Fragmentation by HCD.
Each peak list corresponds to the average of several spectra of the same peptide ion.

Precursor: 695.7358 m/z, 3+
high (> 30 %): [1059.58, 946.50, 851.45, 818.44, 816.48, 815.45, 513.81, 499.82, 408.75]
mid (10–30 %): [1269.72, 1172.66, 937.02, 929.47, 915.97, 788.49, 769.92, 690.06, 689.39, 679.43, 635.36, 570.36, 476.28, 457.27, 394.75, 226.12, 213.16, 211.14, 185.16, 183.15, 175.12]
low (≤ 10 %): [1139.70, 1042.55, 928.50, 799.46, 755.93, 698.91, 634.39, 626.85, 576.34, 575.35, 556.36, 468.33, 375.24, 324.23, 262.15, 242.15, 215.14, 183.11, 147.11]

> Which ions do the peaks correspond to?
175.12  y1 +R
262.15  y2 +S
375.24  y3 +L
476.28  y4 +T
575.35  y5 +V
689.39  y6 +N
818.44  y7 +E
946.50  y8 +Q
1059.58  y9 +L
1172.66  y10 +L
1269.72  y11 +P
635.36  y11++
937.02  y16++
213.16  b2 +LV
468.33  b4 +VR
679.43  b6 +PN
816.48  b7 +H
408.75  b7++
457.27  b8++ +P
513.81  b9++ +L
1139.70  b10 +L
570.36  b10++
634.39  b11++ +Q
698.91  b12++ +E
755.93  b13++ +N
929.47  y8-NH3
1042.55  y9-NH3
626.85  y11-NH3++
799.46  b7-NH3
185.16  a2
788.49  a7
690.06  prec-NH3+++
183.15  int PL-CO
211.14  int PL
215.14  int TL
242.15  int LQ
324.23  int PLL

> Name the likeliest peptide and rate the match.
1) LVVRPNHPLLQENVTLSR 99%

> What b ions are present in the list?
b2, b4, b6, b7, b8, b9, b10, b11, b12 and b13.

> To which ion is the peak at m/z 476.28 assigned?
At m/z 476.28: y4, corresponding to the last 4 residues (TLSR), charge 1+.

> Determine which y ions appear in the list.
y1, y2, y3, y4, y5, y6, y7, y8, y9, y10, y11 and y16.